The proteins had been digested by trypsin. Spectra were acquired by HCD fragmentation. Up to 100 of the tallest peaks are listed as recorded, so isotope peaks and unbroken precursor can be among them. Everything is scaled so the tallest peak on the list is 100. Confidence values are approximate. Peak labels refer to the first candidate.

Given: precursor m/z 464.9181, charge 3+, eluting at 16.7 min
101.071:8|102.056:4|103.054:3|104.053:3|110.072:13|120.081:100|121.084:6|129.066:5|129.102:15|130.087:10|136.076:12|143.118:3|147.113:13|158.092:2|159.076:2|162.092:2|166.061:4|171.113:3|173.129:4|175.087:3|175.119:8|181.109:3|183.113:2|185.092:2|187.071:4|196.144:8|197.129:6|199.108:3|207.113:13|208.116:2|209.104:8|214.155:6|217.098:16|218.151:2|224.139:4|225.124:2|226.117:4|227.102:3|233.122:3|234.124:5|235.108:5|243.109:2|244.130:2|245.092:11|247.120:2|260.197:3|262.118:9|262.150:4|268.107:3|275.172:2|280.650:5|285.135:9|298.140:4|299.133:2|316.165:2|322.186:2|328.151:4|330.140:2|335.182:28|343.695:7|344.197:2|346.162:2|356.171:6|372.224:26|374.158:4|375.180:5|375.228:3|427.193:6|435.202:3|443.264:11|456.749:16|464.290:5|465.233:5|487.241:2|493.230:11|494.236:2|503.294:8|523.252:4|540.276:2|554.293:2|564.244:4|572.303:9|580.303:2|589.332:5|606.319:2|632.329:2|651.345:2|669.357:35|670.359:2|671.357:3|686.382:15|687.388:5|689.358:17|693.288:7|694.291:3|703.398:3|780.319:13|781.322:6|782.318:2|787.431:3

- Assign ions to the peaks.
  147.113 -> y1, 260.197 -> y2, 589.332 -> y5, 686.382 -> y6, 343.695 -> y6++, 787.431 -> y7, 285.135 -> b2, 356.171 -> b3, 493.230 -> b4, 247.120 -> b4++, 606.319 -> b5, 129.102 -> y1-H2O, 130.087 -> y1-NH3, 572.303 -> y5-NH3, 669.357 -> y6-NH3, 335.182 -> y6-NH3++, 689.358 -> b6-H2O, 465.233 -> a4, 171.113 -> int(TP-CO), 181.109 -> int(HA-CO), 185.092 -> int(PS), 199.108 -> int(TP), 209.104 -> int(HA), 243.109 -> int(NQ), 299.133 -> int(PSN), 322.186 -> int(AHL), 330.140 -> int(SNQ), 346.162 -> int(HAH), 427.193 -> int(PSNQ), 540.276 -> int(PSNQL), 101.071 -> Q immonium, 110.072 -> H immonium, 120.081 -> F immonium, 121.084 -> F immonium iso1, 344.197 -> y6++ iso1, 494.236 -> b4 iso1, 670.359 -> y6-NH3 iso1, 687.388 -> y6 iso1

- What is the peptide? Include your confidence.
  * FHAHLTPSNQLK | almost certain

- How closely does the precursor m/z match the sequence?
  Compared with the calculated m/z (464.9176), the error amounts to +1.1 ppm.